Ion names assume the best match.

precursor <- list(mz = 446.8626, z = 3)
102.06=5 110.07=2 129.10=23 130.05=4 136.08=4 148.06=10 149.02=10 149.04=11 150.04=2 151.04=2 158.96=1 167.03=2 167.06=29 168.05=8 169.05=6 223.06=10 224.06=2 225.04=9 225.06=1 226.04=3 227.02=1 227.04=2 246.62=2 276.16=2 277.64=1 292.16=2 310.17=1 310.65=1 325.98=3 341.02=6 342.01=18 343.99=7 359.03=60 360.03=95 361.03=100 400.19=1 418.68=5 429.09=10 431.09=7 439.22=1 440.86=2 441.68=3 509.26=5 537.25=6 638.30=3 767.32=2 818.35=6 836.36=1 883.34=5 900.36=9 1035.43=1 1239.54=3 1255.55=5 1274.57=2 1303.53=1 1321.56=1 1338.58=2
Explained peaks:
148.06 y1 +E
276.16 y2 +K
439.22 y3 +Y
400.19 b3 +QRD
537.25 b4 +H
638.30 b5 +T
900.36 b7 +M(+15.99)D
130.05 y1-H2O
310.65 b5-H2O^2+
767.32 b6-H2O
836.36 b7-CH4SO
883.34 b7-NH3
441.68 b7-H2O^2+
509.26 a4
440.86 precursor-H2O^3+
1338.58 precursor
102.06 Imm-E
110.07 Imm-H
136.08 Imm-Y
Proposed sequence: QRDHTM(+15.99)DYKE (prob. 90%)
Error: -0.8 ppm | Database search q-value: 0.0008 | Source protein: Serine/threonine-protein kinase Sgk3 (SGK3, Q96BR1) | Organism: Homo sapiens | Neutral mass: 1337.566 Da

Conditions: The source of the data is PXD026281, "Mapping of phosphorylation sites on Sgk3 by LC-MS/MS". Source organism: Homo sapiens. Sample conditions: strain: HEK 293T cells (expression host); material: purified recombinant Sgk3 protein; extract: GluC digest. Peptides were produced with Glu-C as the protease. Which instrument? Q Exactive. Peaks come from MaxQuant's processed lists, in which most multiply charged fragments are given as 1+.